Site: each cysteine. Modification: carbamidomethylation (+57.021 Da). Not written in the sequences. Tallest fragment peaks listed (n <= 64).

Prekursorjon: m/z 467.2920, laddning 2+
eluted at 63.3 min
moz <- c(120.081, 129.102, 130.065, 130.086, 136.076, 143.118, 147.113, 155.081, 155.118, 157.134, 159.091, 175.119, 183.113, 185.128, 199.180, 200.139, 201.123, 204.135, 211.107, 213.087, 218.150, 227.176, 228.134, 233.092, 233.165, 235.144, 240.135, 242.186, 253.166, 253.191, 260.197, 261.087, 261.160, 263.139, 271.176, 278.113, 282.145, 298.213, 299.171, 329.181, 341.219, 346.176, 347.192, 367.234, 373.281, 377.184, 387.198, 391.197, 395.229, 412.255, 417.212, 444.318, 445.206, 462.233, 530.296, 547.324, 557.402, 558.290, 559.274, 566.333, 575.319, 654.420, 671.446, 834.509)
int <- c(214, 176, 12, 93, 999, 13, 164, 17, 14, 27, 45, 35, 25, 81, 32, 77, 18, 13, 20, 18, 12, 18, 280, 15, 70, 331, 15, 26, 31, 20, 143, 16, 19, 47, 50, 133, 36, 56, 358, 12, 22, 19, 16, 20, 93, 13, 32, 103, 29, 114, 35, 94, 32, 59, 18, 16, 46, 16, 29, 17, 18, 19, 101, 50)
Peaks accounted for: 147.113 -> y1, 260.197 -> y2, 373.281 -> y3, 444.318 -> y4, 557.402 -> y5, 671.446 -> y6, 834.509 -> y7, 263.139 -> b2, 377.184 -> b3, 129.102 -> y1-H2O, 130.086 -> y1-NH3, 242.186 -> y2-H2O, 654.420 -> y6-NH3, 235.144 -> a2, 157.134 -> LA-CO internal, 185.128 -> LA internal, 199.180 -> LL-CO internal, 200.139 -> NL-CO internal, 227.176 -> LL internal, 228.134 -> NL internal, 278.113 -> YN internal, 298.213 -> LAL internal, 299.171 -> NLA internal, 391.197 -> YNL internal, 412.255 -> NLAL internal, 462.233 -> YNLA internal, 136.076 -> immonium Y
Sequence: VYNLALLK, secure
PTMs: none
Error: -0.1 ppm
Matched intensity: 78%
Bonds covered: 7 of 7
Precursor neutral mass: 932.569 Da
Residues whose order the peaks leave open: none

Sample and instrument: Enzyme used for proteolysis: trypsin. The data come from Q Exactive.